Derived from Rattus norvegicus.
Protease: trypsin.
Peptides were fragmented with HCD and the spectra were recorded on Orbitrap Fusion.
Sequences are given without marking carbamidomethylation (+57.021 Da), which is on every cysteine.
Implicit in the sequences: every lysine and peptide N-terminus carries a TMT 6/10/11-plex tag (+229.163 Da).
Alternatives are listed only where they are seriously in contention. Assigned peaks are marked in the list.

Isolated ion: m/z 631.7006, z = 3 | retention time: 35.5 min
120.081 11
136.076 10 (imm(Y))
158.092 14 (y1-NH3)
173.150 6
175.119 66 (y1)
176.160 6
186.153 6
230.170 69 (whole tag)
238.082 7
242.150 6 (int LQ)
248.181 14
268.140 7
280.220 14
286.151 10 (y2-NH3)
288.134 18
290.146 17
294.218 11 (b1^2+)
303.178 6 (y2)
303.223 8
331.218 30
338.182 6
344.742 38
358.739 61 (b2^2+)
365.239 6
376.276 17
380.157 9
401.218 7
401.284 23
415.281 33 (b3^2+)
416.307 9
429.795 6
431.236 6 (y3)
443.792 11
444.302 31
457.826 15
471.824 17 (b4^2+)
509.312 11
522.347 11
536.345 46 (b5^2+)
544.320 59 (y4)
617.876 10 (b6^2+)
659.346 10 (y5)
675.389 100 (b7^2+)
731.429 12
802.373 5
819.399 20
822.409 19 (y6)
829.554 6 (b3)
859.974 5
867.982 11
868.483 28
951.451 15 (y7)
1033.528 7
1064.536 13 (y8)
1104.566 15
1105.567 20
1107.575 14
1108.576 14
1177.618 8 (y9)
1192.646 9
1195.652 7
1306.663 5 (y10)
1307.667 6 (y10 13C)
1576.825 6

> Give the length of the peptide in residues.
Length: 11 residues.

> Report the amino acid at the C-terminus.
Arginine (R).

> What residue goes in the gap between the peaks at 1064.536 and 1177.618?
That is a gap of 113.082, so it matches leucine or isoleucine (L/I) (residue mass 113.084).

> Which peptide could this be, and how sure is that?
1. KELLEYDLQQR	99%

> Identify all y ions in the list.
y1, y2, y3, y4, y5, y6, y7, y8, y9 and y10.

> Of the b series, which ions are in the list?
b1, b2, b3, b4, b5, b6 and b7.

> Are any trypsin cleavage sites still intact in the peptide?
Missed cleavages: 1; C-terminal to K1.